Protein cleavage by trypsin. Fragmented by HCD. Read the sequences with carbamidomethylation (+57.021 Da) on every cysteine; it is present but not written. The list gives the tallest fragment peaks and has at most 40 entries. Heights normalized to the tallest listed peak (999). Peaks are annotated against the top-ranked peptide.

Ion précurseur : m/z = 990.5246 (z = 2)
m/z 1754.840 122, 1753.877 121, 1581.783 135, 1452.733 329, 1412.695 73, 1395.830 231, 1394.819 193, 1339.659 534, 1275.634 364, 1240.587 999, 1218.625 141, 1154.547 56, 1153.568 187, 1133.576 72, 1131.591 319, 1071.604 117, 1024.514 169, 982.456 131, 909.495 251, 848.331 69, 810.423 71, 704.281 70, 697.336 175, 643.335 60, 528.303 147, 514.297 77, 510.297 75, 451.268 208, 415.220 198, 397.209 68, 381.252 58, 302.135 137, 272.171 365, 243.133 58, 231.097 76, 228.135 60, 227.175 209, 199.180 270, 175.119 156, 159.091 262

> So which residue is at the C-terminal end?
The residue is arginine (R).

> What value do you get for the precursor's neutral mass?
Applying (m/z − 1.00728) × 2 yields 1979.035 Da.

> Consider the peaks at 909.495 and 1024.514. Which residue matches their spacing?
Gap of 115.019 observed, consistent with residue mass 115.027 for aspartate (D).

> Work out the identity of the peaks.
175.119	y1 +R
451.268	y3 +YI
697.336	y5 +MD
810.423	y6 +L
909.495	y7 +V
1024.514	y8 +D
1153.568	y9 +E
1240.587	y10 +S
1339.659	y11 +V
1452.733	y12 +L
1581.783	y13 +E
1753.877	y15 +AT
227.175	b2 +LI
528.303	b5 +ATE
381.252	b4-H2O
510.297	b5-H2O
199.180	a2
231.097	internal TE
243.133	internal EL
302.135	internal ATE
415.220	internal IATE

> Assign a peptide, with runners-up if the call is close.
LIATELVSEDVLMDYIR
Certainty: almost certain

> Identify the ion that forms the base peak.
It is y10 at m/z 1240.587: the last 10 residues (SEDVLMDYIR), charge 1+.

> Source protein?
Uncharacterized protein (Bd3660, Q6MH93, Bdellovibrio bacteriovorus), residues 105 to 121.

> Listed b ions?
b2 and b5.

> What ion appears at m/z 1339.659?
m/z 1339.659 is assigned as y11, that is, the last 11 residues (VSEDVLMDYIR), charge 1+.